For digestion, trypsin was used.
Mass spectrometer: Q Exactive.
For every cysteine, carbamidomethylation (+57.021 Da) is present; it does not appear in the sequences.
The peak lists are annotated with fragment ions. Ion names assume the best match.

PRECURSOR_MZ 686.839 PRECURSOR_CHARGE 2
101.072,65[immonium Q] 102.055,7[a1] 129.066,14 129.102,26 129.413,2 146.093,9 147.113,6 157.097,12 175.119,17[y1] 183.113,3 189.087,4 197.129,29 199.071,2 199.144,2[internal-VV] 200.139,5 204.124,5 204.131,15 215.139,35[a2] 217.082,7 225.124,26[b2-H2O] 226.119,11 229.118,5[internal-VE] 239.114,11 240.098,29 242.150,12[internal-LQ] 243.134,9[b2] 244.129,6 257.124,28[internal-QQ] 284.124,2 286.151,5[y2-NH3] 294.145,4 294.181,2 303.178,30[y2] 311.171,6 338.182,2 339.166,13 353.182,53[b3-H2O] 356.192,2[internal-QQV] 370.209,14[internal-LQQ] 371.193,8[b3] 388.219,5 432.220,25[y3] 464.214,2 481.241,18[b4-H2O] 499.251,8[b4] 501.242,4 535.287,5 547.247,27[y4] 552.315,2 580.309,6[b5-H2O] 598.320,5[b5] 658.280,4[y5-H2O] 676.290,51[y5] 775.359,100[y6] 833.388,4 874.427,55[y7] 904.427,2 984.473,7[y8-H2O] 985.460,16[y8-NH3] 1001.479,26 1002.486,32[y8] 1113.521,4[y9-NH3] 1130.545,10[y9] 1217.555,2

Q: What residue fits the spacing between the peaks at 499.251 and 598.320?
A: The residue matching the gap of 99.069 is valine (V), residue mass 99.068.

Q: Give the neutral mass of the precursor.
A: 1371.663 Da; that is (m/z − 1.00728) times 2.

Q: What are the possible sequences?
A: ELQQVVEDEQR (confidence 0.99)